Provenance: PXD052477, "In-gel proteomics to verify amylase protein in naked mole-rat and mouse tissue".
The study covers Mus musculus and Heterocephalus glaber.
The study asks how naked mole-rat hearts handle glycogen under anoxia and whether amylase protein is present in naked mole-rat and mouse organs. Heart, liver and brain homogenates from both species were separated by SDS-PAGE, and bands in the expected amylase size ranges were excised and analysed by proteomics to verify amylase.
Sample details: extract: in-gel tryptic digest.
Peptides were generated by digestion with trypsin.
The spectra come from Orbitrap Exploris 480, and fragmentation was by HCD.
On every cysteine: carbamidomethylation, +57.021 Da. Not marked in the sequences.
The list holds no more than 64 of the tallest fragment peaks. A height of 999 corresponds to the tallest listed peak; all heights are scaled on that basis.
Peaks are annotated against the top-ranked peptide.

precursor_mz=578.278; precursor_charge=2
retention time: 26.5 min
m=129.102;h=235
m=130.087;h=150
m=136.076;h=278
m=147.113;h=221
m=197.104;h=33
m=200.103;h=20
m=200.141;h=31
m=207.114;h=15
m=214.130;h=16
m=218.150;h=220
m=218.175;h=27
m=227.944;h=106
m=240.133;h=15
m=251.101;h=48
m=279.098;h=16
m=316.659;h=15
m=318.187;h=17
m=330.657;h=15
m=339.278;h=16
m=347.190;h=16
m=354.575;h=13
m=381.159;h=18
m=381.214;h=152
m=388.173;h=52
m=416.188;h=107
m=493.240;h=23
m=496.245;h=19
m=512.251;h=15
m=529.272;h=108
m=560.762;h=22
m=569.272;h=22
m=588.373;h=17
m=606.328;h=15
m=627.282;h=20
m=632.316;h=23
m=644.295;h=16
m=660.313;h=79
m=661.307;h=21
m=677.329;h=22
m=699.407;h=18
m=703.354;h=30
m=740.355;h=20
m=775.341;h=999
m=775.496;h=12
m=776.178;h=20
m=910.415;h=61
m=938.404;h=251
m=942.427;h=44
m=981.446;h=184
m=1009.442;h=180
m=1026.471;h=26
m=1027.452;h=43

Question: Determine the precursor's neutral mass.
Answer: The neutral mass is 1154.541 Da, from (m/z − 1.00728) × 2.

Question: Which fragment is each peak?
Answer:
| m/z | ion |
|---|---|
| 147.113 | y1 |
| 218.150 | y2 |
| 381.214 | y3 |
| 496.245 | y4 |
| 627.282 | y5 |
| 942.427 | y8 |
| 214.130 | b2 |
| 416.188 | b4 |
| 529.272 | b5 |
| 660.313 | b6 |
| 330.657 | b6++ |
| 775.341 | b7 |
| 388.173 | b7++ |
| 938.404 | b8 |
| 1009.442 | b9 |
| 129.102 | y1-H2O |
| 130.087 | y1-NH3 |
| 200.141 | y2-H2O |
| 197.104 | b2-NH3 |
| 512.251 | b5-NH3 |
| 632.316 | a6 |
| 910.415 | a8 |
| 981.446 | a9 |
| 569.272 | prec-H2O++ |
| 251.101 | int(DY-CO) |
| 279.098 | int(DY) |
| 136.076 | imm(Y) |

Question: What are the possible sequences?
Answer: GRSDLMDYAK
Match confidence: 99%

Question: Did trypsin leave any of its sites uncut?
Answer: Yes; the enzyme missed 1, after R2.

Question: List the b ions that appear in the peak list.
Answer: b2, b4, b5, b6, b7, b8 and b9.

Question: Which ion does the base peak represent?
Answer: The peak at m/z 775.341 comes from b7, that is, the first 7 residues (GRSDLMD), charge 1+.

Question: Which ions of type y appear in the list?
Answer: y1, y2, y3, y4, y5 and y8.